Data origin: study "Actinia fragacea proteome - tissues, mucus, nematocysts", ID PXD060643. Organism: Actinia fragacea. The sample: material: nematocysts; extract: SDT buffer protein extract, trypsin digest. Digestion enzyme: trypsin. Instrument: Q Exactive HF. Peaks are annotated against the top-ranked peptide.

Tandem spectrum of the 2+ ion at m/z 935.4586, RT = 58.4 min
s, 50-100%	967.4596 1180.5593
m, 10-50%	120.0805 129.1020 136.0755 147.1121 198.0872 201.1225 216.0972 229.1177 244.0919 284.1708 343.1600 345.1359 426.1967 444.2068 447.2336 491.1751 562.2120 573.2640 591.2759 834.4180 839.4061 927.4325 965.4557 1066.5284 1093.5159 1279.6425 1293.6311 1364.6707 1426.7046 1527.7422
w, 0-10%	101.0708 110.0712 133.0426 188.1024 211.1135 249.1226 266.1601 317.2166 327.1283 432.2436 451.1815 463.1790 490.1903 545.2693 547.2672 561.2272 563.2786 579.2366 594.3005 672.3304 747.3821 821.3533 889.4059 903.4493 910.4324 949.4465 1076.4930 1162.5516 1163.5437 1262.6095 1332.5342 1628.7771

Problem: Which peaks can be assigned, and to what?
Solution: {"H immonium": 110.07, "F immonium": 120.08, "y1-18": 129.10, "Y immonium": 136.08, "y1": 147.11, "internal NT-28": 188.10, "internal NT-18": 198.09, "a2": 201.12, "internal NT": 216.10, "b2": 229.12, "internal TF": 249.12, "y2-18": 266.16, "y2": 284.17, "b3": 343.16, "b4-18": 426.20, "b4": 444.21, "y3": 447.23, "a5": 563.28, "b5-18": 573.26, "b5": 591.28, "y4": 594.30, "b6-18": 672.33, "y7": 839.41, "b8": 903.45, "y8": 910.43, "y9-18": 949.45, "y9": 967.46, "y10": 1066.53, "y11-18": 1162.55, "y11-17": 1163.54, "y11": 1180.56, "y12-17": 1262.61, "y12": 1279.64, "y13": 1426.70, "y14": 1527.74}

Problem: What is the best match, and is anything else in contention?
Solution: DINTFVNVGAGSTFYHK
Probability: 99%

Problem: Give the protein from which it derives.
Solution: Chloride intracellular channel exc-4-like (LOC116305270, A0A6P8IYY3, Actinia tenebrosa), residues 104 to 120.

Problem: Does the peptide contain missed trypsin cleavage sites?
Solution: No missed sites.

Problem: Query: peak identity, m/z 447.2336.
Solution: m/z 447.2336 is y3: the last 3 residues (YHK), charge 1+.